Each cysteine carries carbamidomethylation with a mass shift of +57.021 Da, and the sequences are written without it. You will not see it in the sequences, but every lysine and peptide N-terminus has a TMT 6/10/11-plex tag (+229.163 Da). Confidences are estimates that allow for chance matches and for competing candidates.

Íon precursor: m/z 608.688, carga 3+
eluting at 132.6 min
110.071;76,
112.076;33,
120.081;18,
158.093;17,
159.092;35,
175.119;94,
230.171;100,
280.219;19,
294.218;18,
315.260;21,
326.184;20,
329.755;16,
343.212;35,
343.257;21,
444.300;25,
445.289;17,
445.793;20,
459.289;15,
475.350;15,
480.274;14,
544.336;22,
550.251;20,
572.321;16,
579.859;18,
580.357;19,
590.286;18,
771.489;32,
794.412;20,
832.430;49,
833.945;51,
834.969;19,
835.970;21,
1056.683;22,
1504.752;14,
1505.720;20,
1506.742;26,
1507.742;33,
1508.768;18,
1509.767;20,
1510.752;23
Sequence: KVACIGAWHPAR, near certain
Formula: C77[13C]8H136N22[15N]2O18S; Calculated mass: 1823.0394 Da; Intensity explained: 45%; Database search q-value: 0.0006; Observed mass: 1823.042 Da
Marked peaks: 110.071 (imm. H); 158.093 (y1-NH3); 159.092 (imm. W); 175.119 (y1); 230.171 (tag ion); 294.218 (b1^2+); 326.184 (y3-NH3); 343.212 (y3); 459.289 (b4^2+); 480.274 (y4); 544.336 (b6^2+); 579.859 (b7^2+); 580.357 (b7^2+ isotope); 794.412 (y7)

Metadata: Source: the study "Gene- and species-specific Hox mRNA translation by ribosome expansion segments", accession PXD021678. The sample analysed here came from Mus musculus. Digestion: trypsin. Acquisition details: instrument LTQ Orbitrap Elite, fragmentation HCD.